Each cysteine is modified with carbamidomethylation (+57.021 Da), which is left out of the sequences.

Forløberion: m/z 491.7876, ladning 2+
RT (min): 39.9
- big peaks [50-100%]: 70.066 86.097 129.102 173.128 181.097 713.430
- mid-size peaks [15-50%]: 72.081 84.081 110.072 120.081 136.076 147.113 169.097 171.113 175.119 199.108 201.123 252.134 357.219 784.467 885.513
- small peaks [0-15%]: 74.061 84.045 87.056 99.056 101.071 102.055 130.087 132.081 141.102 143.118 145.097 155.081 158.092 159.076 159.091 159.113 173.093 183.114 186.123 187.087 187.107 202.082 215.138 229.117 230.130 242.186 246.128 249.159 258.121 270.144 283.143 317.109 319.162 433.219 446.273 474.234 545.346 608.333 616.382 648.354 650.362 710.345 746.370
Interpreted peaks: y1 +R = 175.119 | y4 +SLA = 446.273 | y5 +V = 545.346 | y6 +A = 616.382 | y7 +P = 713.430 | y7 2+ = 357.219 | y8 +A = 784.467 | y9 +T = 885.513 | b2 +PT = 199.108 | b3 +A = 270.144 | y1-NH3 = 158.092 | b2-H2O = 181.097 | b3-H2O = 252.134 | a2 = 171.113 | int. AP-CO = 141.102 | int. TA-CO = 145.097 | int. TA-H2O = 155.081 | int. VS-CO = 159.113 | int. AP = 169.097 | int. TA = 173.093 | int. SL-CO = 173.128 | int. SL-H2O = 183.114 | int. VS = 187.107 | int. SL = 201.123 | P immonium = 70.066 | V immonium = 72.081 | T immonium = 74.061 | L/I immonium = 86.097
Top hit: PTAPAVSLAR (confidence 99%)
Mods: none; Explained intensity: 65%; Bond coverage: 7 of 9; Source protein: C2 domain-containing protein (Esi_0145_0010, D8LF87); Protein's organism: Ectocarpus siliculosus; Cleavage: one end was not made by the enzyme

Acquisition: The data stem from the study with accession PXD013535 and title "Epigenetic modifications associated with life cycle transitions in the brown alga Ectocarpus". Organism: Ectocarpus siliculosus. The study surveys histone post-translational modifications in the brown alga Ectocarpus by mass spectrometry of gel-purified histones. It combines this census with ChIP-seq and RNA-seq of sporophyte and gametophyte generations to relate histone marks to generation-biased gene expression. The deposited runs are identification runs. Cleaved with trypsin. These are HCD spectra acquired on Q Exactive HF-X.